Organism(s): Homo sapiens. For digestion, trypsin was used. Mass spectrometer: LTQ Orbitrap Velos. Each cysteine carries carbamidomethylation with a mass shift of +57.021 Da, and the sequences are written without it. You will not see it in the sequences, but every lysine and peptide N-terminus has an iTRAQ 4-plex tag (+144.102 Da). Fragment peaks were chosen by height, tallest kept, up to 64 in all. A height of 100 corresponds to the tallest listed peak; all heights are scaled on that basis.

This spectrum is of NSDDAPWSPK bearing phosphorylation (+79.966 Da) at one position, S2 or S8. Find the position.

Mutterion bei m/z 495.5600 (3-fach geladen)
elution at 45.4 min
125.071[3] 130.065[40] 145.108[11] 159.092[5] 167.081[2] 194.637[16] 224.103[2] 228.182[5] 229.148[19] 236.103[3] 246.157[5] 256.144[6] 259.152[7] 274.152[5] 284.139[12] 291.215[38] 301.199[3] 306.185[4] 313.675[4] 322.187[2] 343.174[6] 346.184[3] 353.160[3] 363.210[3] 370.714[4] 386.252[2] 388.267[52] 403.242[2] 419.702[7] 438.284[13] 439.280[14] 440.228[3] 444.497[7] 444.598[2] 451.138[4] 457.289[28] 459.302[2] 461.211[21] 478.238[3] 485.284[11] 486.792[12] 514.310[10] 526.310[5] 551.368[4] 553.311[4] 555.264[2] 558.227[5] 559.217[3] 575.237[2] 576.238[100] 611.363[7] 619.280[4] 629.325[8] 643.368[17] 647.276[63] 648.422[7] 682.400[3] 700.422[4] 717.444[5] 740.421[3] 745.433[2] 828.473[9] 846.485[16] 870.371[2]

The ion evidence from b3 at 461.211, b4 at 576.238 and b5 at 647.276 matches a modified S8 and not a modification on S2. It is on S8, making the peptide NSDDAPWS[Phospho]PK.

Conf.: near certain
Fragment ions: cleaved tag at 145.108, immonium W at 159.092, y2++ at 194.637, y3-H3PO4++ at 229.148, internal-PW-CO at 256.144, b1 at 259.152, internal-PW at 284.139, y1 at 291.215, y4-H3PO4++ at 322.187, b2 at 346.184, y5-H3PO4++ at 370.714, y2 at 388.267, y5++ at 419.702, internal-PWS[Phospho] at 451.138, y3-H3PO4 at 457.289, b3 at 461.211, y3 at 555.264, b4-H2O at 558.227, b4-NH3 at 559.217, b4 at 576.238, a5 at 619.280, y4-H3PO4 at 643.368, b5 at 647.276, y5-H3PO4 at 740.421